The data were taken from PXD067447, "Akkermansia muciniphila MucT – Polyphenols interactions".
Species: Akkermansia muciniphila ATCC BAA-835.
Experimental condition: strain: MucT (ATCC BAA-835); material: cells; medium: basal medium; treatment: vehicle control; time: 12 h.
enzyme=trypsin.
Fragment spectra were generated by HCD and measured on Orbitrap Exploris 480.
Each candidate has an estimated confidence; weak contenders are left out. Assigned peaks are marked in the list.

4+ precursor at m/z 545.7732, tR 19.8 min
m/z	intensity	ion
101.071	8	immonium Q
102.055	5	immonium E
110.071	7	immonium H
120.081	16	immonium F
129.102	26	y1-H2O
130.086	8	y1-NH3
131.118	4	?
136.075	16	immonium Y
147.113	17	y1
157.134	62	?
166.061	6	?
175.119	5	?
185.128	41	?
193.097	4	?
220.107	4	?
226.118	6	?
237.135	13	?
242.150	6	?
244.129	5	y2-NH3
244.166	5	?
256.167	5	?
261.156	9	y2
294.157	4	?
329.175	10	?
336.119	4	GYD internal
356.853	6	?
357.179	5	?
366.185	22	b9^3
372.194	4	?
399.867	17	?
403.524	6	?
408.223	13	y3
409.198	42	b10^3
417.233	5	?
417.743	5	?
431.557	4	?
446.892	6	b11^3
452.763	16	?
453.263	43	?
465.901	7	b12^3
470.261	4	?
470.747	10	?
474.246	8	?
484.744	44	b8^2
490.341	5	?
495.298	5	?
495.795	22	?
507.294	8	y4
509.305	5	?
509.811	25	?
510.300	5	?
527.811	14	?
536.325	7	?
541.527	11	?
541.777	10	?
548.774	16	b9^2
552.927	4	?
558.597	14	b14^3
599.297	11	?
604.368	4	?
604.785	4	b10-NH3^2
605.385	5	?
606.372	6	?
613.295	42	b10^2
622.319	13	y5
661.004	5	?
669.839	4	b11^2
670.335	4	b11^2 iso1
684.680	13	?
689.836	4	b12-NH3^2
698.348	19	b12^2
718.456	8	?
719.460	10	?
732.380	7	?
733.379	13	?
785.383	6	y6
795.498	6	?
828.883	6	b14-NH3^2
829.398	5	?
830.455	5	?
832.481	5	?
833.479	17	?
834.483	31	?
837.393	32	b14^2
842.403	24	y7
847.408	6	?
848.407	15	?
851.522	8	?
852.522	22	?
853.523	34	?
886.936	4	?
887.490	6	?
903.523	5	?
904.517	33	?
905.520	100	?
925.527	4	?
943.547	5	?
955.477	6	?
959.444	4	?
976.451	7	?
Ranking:
#1 FRGRENAHQELGYDVFNK (confidence 99%)
Formula: C96H142N30O29 | Intensity explained: 35% | Bonds covered: 10 of 17 | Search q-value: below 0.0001 | Protein match: Translation initiation factor IF-3 (infC, B2UMJ5) | Protein positions: 136-153 | Order taken from the database: F1-H8